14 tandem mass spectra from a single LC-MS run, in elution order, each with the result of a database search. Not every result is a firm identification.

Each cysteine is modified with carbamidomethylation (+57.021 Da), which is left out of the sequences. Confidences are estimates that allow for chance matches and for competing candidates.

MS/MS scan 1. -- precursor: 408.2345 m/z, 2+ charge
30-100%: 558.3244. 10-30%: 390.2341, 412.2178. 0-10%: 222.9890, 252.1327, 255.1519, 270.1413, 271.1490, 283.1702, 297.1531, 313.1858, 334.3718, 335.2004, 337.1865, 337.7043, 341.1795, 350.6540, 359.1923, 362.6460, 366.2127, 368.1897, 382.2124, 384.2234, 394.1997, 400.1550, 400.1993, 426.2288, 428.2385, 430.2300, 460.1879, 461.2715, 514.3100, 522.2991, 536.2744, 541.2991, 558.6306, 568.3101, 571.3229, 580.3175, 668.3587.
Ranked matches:
- EKPATAAK (outside chance)
What each peak is:
| m/z | ion |
|---|---|
| 271.1490 | y6-NH3++ |
| 335.2004 | y7-NH3++ |
| 337.1865 | b3-H2O |
| 341.1795 | int PATA |
| 390.2341 | y4 |
| 412.2178 | int PATAA |
| 426.2288 | b4 |
| 461.2715 | y5 |
| 541.2991 | y6-NH3 |
| 558.3244 | y6 |
| 580.3175 | b6-H2O |

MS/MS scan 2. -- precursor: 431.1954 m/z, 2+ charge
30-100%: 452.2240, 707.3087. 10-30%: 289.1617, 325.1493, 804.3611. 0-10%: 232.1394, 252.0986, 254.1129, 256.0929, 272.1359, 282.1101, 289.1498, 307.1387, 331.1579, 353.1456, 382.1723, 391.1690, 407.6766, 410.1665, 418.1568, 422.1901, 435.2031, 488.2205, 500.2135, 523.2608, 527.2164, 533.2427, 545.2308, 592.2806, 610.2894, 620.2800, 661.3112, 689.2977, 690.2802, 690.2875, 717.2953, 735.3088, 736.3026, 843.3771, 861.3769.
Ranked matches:
- GPD(-h2o)SAYGGR (favoured)
- GPDS(-h2o)AYGGR (outside chance)
The site of the modification is ambiguous.
What each peak is (first sequence):
| m/z | ion |
|---|---|
| 232.1394 | y2 |
| 252.0986 | b3 |
| 256.0929 | int D(-h2o)SA |
| 272.1359 | y3-NH3 |
| 282.1101 | int PD(-h2o)S |
| 289.1617 | y3 |
| 353.1456 | int PD(-h2o)SA |
| 382.1723 | a5 |
| 410.1665 | b5 |
| 422.1901 | parent-H2O++ |
| 452.2240 | y4 |
| 523.2608 | y5 |
| 592.2806 | y6-H2O |
| 610.2894 | y6 |
| 689.2977 | y7-H2O |
| 690.2875 | y7-NH3 |
| 707.3087 | y7 |
| 804.3611 | y8 |
| 861.3769 | parent |

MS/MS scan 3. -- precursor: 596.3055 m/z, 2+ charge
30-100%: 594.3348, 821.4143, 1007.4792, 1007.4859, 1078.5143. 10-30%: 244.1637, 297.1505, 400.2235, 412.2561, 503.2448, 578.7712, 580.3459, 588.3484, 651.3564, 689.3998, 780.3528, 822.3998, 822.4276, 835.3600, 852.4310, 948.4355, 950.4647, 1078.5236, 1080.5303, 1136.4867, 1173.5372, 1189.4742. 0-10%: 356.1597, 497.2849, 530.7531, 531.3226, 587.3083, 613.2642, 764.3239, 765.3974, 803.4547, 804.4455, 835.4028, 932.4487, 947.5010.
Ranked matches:
- LAGEGDS(-h2o)PAPAPK (uncertain)
- LAGEGD(-h2o)SPAPAPK (outside chance)
The site of the modification is ambiguous.
What each peak is (first sequence):
| m/z | ion |
|---|---|
| 244.1637 | y2 |
| 412.2561 | y4 |
| 530.7531 | y12-H2O++ |
| 580.3459 | y6 |
| 780.3528 | b9 |
| 821.4143 | y9 |
| 932.4487 | y10-H2O |
| 948.4355 | b11 |
| 950.4647 | y10 |
| 1007.4792 | y11 |
| 1078.5143 | y12 |

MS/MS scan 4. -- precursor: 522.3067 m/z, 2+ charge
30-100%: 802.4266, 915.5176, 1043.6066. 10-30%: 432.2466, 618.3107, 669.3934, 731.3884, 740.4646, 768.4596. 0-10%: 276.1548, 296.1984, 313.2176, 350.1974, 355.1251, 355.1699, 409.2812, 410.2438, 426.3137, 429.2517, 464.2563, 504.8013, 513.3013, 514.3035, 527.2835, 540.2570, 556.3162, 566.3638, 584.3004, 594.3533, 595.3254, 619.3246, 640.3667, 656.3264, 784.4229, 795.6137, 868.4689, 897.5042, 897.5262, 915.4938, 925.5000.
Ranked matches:
- LAKLT(-h2o)ASTEK (outside chance)
- LAKLTAST(-h2o)EK (outside chance)
- LAKLTAS(-h2o)TEK (outside chance)
The site of the modification is ambiguous.
What each peak is (first sequence):
| m/z | ion |
|---|---|
| 276.1548 | y2 |
| 296.1984 | b3-NH3 |
| 313.2176 | b3 |
| 409.2812 | b4-NH3 |
| 426.3137 | b4 |
| 513.3013 | parent-H2O++ |
| 618.3107 | y6 |
| 731.3884 | y7 |
| 740.4646 | a8 |
| 768.4596 | b8 |
| 897.5042 | b9 |
| 1043.6066 | parent |

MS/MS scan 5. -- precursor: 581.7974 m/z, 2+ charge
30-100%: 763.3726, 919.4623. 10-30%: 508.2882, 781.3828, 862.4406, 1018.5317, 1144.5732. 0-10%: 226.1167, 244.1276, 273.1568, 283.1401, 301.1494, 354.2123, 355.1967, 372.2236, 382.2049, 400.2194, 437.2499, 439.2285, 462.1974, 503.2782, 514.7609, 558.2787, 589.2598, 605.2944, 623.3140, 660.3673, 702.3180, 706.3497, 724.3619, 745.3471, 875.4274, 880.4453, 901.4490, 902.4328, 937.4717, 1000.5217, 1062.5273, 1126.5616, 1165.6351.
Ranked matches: not identified

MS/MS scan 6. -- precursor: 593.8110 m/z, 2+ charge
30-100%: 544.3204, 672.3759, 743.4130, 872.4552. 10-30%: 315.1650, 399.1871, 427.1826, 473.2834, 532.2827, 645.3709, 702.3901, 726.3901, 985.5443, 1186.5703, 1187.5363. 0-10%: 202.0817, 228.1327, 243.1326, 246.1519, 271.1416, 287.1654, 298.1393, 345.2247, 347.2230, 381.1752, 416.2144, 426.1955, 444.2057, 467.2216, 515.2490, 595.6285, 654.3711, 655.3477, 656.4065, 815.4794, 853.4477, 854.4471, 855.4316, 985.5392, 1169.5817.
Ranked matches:
- SNLEAQAQVAR (secure)
What each peak is:
| m/z | ion |
|---|---|
| 202.0817 | b2 |
| 228.1327 | int NL |
| 243.1326 | int LE |
| 246.1519 | y2 |
| 271.1416 | int AQA |
| 298.1393 | b3-NH3 |
| 315.1650 | b3 |
| 345.2247 | y3 |
| 416.2144 | a4 |
| 426.1955 | b4-H2O |
| 427.1826 | b4-NH3 |
| 444.2057 | b4 |
| 473.2834 | y4 |
| 515.2490 | b5 |
| 544.3204 | y5 |
| 655.3477 | y6-NH3 |
| 672.3759 | y6 |
| 726.3901 | y7-NH3 |
| 743.4130 | y7 |
| 854.4471 | y8-H2O |
| 855.4316 | y8-NH3 |
| 872.4552 | y8 |
| 985.5443 | y9 |

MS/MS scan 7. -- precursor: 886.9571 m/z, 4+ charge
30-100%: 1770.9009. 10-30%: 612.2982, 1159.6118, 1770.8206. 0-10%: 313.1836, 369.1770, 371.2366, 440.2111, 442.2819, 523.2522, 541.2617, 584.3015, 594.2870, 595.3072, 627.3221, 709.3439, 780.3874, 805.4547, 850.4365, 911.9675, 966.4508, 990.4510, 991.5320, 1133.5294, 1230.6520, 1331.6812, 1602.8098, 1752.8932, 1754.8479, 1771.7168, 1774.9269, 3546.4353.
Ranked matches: no peptide assigned

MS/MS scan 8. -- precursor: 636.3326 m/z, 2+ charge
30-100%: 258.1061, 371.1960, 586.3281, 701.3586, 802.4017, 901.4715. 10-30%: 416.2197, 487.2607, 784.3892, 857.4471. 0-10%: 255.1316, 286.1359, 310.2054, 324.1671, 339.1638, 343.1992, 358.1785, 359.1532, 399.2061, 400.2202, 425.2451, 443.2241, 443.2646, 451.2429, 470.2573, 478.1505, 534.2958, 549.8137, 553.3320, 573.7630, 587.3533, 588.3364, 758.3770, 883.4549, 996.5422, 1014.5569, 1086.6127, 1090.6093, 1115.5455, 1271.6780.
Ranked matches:
- DAAIVTDVAGT(-h2o)TR (uncertain)
- DAAIVTDVAGTT(-h2o)R (uncertain)
The site of the modification is ambiguous.
What each peak is (first sequence):
| m/z | ion |
|---|---|
| 258.1061 | b3 |
| 343.1992 | a4 |
| 371.1960 | b4 |
| 399.2061 | y4-NH3 |
| 416.2197 | y4 |
| 451.2429 | y9++ |
| 470.2573 | b5 |
| 487.2607 | y5 |
| 534.2958 | y11-H2O++ |
| 586.3281 | y6 |
| 701.3586 | y7 |
| 784.3892 | y8-H2O |
| 802.4017 | y8 |
| 883.4549 | y9-H2O |
| 901.4715 | y9 |
| 996.5422 | y10-H2O |
| 1014.5569 | y10 |

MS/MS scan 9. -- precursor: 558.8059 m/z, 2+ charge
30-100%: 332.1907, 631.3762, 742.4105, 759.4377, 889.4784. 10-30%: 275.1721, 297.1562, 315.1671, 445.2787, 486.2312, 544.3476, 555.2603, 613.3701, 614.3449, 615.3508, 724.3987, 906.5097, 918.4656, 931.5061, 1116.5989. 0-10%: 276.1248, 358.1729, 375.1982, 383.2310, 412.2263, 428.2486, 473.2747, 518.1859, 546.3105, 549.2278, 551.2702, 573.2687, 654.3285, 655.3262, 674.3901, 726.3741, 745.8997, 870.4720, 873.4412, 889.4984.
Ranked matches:
- (pyro)-EVFQSVIGQK (favoured)
What each peak is:
| m/z | ion |
|---|---|
| 275.1721 | y2 |
| 315.1671 | y3-NH3 |
| 332.1907 | y3 |
| 358.1729 | b3 |
| 428.2486 | y4-NH3 |
| 445.2787 | y4 |
| 486.2312 | b4 |
| 544.3476 | y5 |
| 555.2603 | b5-H2O |
| 573.2687 | b5 |
| 613.3701 | y6-H2O |
| 614.3449 | y6-NH3 |
| 631.3762 | y6 |
| 654.3285 | b6-H2O |
| 742.4105 | y7-NH3 |
| 759.4377 | y7 |
| 889.4784 | y8-NH3 |
| 906.5097 | y8 |

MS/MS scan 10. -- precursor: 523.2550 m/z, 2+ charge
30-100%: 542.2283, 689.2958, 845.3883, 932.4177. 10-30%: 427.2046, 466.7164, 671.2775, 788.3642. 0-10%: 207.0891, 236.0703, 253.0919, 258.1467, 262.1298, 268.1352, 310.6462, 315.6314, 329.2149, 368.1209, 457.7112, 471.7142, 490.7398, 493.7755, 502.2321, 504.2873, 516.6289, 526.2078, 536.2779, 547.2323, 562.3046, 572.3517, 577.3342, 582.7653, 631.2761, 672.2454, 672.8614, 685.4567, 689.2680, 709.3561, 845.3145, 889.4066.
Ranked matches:
- LSGVFDHDR (secure)
What each peak is:
| m/z | ion |
|---|---|
| 253.0919 | int DH |
| 258.1467 | b3 |
| 368.1209 | int DHD |
| 427.2046 | y3 |
| 457.7112 | y8-H2O++ |
| 466.7164 | y8++ |
| 504.2873 | b5 |
| 542.2283 | y4 |
| 671.2775 | y5-H2O |
| 689.2958 | y5 |
| 788.3642 | y6 |
| 845.3883 | y7 |
| 932.4177 | y8 |

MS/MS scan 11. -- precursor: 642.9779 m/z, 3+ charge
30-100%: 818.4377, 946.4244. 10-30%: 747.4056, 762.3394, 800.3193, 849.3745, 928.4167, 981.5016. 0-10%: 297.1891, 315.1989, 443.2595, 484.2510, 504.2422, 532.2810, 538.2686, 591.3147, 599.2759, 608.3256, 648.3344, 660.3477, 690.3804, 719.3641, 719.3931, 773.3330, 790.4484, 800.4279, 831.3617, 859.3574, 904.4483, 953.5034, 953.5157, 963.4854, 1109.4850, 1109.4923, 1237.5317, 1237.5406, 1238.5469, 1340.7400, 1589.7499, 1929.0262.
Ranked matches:
- SKVEFVGAYPSYDEAHK (secure)
What each peak is:
| m/z | ion |
|---|---|
| 297.1891 | b3-H2O |
| 315.1989 | b3 |
| 484.2510 | y4 |
| 591.3147 | b5 |
| 599.2759 | y5 |
| 690.3804 | b6 |
| 747.4056 | b7 |
| 762.3394 | y6 |
| 790.4484 | a8 |
| 800.4279 | b8-H2O |
| 818.4377 | b8 |
| 831.3617 | y7-H2O |
| 849.3745 | y7 |
| 928.4167 | y8-H2O |
| 946.4244 | y8 |
| 953.5034 | a9 |
| 963.4854 | b9-H2O |
| 981.5016 | b9 |
| 1109.4923 | y9 |
| 1237.5406 | y11 |
| 1238.5469 | y11 isotope |

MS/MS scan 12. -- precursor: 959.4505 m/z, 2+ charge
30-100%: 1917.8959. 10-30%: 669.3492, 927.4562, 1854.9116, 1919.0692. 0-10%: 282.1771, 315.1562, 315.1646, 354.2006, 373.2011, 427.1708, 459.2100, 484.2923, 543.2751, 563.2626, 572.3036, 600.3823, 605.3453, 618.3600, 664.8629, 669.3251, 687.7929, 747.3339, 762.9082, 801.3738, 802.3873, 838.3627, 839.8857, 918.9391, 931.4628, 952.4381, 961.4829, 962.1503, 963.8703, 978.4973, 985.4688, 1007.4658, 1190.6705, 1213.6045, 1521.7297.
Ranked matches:
- SGVAIN(deam)GFEGGQMPLHM(ox)R (favoured)
What each peak is:
| m/z | ion |
|---|---|
| 315.1646 | b4 |
| 459.2100 | y3 |
| 543.2751 | b6 |
| 572.3036 | y4 |
| 669.3492 | y5 |
| 802.3873 | y14++ |
| 927.4562 | parent-CH4SO++ |
| 978.4973 | y9-CH4SO |
| 985.4688 | y8 |
| 1917.8959 | parent |

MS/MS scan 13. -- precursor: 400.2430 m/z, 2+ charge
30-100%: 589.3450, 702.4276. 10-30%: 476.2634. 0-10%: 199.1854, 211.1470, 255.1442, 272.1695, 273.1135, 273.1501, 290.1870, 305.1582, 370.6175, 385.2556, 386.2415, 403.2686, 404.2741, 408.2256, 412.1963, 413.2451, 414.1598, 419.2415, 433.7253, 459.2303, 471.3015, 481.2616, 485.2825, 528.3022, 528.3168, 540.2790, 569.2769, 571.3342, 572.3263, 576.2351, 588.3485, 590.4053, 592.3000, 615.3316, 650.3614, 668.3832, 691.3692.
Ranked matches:
- PIIGFPR (secure)
What each peak is:
| m/z | ion |
|---|---|
| 211.1470 | b2 |
| 255.1442 | y2-NH3 |
| 272.1695 | y2 |
| 419.2415 | y3 |
| 459.2303 | y4-NH3 |
| 476.2634 | y4 |
| 528.3168 | b5 |
| 572.3263 | y5-NH3 |
| 589.3450 | y5 |
| 702.4276 | y6 |

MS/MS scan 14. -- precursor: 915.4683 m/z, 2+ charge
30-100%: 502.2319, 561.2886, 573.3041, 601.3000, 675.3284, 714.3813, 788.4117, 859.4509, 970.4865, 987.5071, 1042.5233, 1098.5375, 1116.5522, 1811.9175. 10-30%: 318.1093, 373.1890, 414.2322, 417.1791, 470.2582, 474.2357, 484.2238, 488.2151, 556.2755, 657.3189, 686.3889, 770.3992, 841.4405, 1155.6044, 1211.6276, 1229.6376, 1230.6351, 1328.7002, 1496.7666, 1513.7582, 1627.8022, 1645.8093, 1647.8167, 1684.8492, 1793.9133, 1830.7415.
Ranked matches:
- ALMGEVIEQALNETT(-h2o)TK (outside chance)
- ALMGEVIEQALNET(-h2o)TTK (outside chance)
- ALMGEVIEQALNETTT(-h2o)K (outside chance)
- ALMGEVIEQALNE(-h2o)TTTK (outside chance)
The site of the modification is ambiguous.
What each peak is (first sequence):
| m/z | ion |
|---|---|
| 318.1093 | int MGE |
| 373.1890 | b4 |
| 414.2322 | y4-H2O |
| 417.1791 | int MGEV |
| 470.2582 | int VIEQ |
| 474.2357 | a5 |
| 484.2238 | b5-H2O |
| 502.2319 | b5 |
| 561.2886 | y5 |
| 573.3041 | a6 |
| 601.3000 | b6 |
| 657.3189 | y6-H2O |
| 675.3284 | y6 |
| 686.3889 | a7 |
| 714.3813 | b7 |
| 770.3992 | y7-H2O |
| 788.4117 | y7 |
| 841.4405 | y8-H2O |
| 859.4509 | y8 |
| 970.4865 | y9-NH3 |
| 987.5071 | y9 |
| 1042.5233 | b10 |
| 1098.5375 | y10-H2O |
| 1116.5522 | y10 |
| 1155.6044 | b11 |
| 1211.6276 | y11-H2O |
| 1229.6376 | y11 |
| 1230.6351 | y11 isotope |
| 1328.7002 | y12 |
| 1496.7666 | y14-H2O |
| 1627.8022 | y15-H2O |
| 1645.8093 | y15 |

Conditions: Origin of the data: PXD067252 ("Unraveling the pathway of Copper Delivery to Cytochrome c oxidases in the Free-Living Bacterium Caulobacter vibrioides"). Derived from Caulobacter vibrioides NA1000. Protease used: trypsin. Measured on timsTOF Pro.